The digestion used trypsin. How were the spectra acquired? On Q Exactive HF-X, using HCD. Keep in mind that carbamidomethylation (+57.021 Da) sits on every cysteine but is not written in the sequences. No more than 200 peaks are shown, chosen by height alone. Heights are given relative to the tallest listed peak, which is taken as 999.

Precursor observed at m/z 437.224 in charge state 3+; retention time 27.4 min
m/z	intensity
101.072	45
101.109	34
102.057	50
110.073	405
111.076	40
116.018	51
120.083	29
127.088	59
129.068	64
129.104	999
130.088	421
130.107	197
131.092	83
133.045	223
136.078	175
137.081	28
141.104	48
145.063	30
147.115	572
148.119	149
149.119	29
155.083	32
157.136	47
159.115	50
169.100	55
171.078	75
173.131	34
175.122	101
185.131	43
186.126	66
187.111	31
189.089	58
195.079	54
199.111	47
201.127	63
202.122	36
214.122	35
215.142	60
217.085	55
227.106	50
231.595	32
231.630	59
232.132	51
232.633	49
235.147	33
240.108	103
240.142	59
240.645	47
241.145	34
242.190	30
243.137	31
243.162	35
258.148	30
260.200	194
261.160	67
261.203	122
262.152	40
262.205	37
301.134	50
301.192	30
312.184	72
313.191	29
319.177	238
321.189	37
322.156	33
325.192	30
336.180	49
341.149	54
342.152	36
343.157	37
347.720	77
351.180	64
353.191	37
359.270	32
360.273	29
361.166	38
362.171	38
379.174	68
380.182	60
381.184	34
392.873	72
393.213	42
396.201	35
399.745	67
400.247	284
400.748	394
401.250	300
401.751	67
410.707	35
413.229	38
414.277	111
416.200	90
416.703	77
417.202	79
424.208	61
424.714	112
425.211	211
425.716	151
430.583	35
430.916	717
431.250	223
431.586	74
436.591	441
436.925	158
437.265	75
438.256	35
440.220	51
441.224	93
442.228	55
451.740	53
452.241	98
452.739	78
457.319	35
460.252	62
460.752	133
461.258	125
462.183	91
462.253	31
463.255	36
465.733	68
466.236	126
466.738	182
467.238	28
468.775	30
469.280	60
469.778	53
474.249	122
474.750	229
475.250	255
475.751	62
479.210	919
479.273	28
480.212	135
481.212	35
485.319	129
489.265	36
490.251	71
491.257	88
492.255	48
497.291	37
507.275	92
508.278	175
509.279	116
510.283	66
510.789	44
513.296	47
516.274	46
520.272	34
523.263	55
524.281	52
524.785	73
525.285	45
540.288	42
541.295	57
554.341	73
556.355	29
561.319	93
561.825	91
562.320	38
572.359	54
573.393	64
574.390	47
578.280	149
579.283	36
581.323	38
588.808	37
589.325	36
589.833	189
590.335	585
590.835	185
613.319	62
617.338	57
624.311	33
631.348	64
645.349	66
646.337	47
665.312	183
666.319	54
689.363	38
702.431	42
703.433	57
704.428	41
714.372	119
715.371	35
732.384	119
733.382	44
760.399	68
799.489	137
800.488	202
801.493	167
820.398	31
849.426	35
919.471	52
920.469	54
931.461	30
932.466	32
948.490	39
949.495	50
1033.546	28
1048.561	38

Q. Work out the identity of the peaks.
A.
101.109  a1
133.045  imm. C(cam)
175.122  y1
231.595  y4-17(2+)
240.108  y4(2+)
243.162  b5(2+)
262.152  y2
301.192  b3
319.177  y3
414.277  b4
457.319  a5
462.183  y4-17
479.210  y4
480.212  y4 isotope
481.212  y4 2nd isotope
485.319  b5
578.280  y5
579.283  y5 isotope
645.349  b6
665.312  y6
666.319  y6 isotope
714.372  b7-18
715.371  b7-18 isotope
732.384  b7
733.382  b7 isotope

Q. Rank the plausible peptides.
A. KTALACSVCGSR
Match confidence: firm, 99%